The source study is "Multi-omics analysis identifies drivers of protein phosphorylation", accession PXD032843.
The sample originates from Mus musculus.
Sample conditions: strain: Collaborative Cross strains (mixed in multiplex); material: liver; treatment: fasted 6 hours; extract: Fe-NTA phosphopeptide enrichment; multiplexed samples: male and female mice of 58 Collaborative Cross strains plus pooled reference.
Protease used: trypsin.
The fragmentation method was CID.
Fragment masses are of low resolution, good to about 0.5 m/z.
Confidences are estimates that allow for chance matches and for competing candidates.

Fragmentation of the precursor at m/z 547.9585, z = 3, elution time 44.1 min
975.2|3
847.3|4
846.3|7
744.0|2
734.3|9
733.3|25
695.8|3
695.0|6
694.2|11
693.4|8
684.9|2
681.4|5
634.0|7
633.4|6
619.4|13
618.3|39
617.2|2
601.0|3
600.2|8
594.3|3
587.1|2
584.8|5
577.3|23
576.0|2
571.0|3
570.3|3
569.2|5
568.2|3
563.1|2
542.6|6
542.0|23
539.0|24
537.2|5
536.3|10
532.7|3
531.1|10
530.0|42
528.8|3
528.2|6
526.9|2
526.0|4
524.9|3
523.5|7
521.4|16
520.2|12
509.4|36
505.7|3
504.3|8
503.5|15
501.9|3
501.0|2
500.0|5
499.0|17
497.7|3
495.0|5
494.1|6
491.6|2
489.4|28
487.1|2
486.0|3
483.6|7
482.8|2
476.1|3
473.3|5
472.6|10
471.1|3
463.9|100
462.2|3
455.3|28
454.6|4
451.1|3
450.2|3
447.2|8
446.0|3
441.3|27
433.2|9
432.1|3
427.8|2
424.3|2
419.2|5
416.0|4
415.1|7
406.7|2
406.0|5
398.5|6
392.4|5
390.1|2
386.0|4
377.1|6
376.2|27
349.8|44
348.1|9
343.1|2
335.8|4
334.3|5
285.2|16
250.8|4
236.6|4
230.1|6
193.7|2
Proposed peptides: {"(tmt)-RNS(ph)EIDELK(tmt)": "confident"}
Modified residues: a TMT 6/10/11-plex tag on the N-terminus, phosphorylation on S3 and a TMT 6/10/11-plex tag on K9; Theoretical neutral mass: 1640.8540 Da; Precursor error: -0.2 ppm; Matched intensity: 42%; Bonds covered: 4 of 8; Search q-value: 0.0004; From protein: Pericentrin (Pcnt, P48725); Location: 1435-1443; Taxon: Mus musculus; Residues the ladder does not order: R1-I5
Peak annotations:
mz,ion
376.2,y1
489.4,y2
618.3,y3
733.3,y4
455.3,b5(2+)
577.3,b7(2+)
285.2,b3-98(2+)
349.8,b4-98(2+)
463.9,b6-98(2+)
528.2,b7-98(2+)
584.8,b8-98(2+)
542.0,precursor-18(3+)
377.1,y1 13C
619.4,y3 13C
734.3,y4 13C